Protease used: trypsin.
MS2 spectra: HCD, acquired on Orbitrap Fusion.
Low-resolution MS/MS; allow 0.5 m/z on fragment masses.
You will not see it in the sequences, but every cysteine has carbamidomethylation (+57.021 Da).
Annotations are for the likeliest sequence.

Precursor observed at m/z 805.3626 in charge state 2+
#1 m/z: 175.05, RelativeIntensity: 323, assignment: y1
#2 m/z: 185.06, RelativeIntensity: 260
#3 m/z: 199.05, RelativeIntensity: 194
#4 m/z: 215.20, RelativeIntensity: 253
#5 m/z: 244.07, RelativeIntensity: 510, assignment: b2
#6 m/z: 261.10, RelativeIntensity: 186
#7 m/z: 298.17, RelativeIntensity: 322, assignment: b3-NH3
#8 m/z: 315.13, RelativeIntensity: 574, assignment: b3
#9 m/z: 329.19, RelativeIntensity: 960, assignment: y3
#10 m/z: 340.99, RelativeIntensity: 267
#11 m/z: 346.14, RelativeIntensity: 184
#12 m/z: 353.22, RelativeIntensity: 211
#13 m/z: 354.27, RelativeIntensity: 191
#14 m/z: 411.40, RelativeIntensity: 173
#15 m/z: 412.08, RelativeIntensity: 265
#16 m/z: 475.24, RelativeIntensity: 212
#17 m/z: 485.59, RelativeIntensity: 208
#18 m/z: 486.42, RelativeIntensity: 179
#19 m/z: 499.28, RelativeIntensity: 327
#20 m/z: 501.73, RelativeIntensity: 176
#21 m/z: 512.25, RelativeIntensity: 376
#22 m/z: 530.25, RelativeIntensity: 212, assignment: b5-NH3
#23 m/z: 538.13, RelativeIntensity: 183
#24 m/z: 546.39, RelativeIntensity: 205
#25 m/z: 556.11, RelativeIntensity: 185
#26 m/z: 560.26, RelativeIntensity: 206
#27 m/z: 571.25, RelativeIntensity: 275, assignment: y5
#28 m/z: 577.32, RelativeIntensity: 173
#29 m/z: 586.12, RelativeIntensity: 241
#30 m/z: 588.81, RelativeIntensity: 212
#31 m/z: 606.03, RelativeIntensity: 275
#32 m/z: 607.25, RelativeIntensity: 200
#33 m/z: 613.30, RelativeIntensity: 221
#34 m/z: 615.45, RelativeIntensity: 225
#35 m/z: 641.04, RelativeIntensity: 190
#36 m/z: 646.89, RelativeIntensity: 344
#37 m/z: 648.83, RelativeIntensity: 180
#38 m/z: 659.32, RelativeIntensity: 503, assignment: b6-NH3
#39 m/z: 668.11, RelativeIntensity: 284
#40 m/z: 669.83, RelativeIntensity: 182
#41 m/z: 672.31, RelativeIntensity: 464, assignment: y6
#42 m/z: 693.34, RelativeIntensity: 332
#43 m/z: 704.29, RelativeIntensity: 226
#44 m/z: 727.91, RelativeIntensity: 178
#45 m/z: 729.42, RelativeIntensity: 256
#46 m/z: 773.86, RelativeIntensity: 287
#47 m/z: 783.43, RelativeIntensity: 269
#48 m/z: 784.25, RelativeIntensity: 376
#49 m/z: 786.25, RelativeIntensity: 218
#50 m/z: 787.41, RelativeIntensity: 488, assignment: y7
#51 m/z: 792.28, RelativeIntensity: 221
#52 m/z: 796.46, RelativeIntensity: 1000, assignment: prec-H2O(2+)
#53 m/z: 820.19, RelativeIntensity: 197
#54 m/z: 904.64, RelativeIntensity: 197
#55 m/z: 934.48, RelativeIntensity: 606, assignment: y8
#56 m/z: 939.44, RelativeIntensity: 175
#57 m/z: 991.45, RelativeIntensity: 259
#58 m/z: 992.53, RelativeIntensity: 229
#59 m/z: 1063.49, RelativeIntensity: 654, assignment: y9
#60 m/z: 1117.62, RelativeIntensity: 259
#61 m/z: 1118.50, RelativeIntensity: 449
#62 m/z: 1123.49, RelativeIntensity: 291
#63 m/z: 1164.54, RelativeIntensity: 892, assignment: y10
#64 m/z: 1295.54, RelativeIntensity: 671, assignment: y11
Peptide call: QDAMTEFDTLEPGR (prob. 99%)
Theoretical neutral mass: 1608.7090 Da | Precursor error: +1.0 ppm | Explained intensity: 42% | Backbone bonds with an ion: 10 of 13 | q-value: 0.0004 | Neutral mass: 1608.711 Da